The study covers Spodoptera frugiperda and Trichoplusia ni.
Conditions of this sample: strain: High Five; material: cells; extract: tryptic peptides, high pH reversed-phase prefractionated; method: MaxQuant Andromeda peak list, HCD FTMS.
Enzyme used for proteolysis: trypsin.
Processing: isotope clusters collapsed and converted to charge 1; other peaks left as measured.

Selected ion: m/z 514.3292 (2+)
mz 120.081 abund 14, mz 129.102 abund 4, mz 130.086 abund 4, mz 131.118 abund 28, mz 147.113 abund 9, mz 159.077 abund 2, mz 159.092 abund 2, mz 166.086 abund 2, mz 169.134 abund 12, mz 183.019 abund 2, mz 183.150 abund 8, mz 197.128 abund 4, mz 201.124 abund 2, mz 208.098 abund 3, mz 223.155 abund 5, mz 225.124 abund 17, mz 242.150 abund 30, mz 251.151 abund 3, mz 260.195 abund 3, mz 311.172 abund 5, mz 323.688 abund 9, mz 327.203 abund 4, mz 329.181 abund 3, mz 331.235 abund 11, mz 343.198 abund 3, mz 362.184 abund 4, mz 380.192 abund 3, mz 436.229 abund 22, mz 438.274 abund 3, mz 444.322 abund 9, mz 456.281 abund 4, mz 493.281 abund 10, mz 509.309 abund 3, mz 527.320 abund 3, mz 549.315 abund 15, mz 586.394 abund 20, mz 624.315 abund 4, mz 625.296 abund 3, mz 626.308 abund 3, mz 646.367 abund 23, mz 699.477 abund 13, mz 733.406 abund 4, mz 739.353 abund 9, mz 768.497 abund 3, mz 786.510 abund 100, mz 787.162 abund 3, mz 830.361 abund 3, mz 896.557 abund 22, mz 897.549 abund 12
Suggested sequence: LQSLAALALK - 99%
PTMs: none | Monoisotopic mass: 1026.6437 Da | Explained intensity: 56% | Protein match: Alkaline phosphatase (LOC113503650, A0A7E5WL55) | Residues: 140-149 | Species: Trichoplusia ni | Precursor neutral mass: 1026.644 Da | Stretches of unproven order: L1-Q2
What each peak is: y1-18 129.102, y1-17 130.086, y1 147.113, int(SL) 201.124, b2-17 225.124, b2 242.150, y2 260.195, b3-18 311.172, int(AALA) 327.203, b3 329.181, y3 331.235, int(SLAA) 343.198, y4 444.322, y6 586.394, y7 699.477, y8-18 768.497, y8 786.510, y9-18 896.557, y9-17 897.549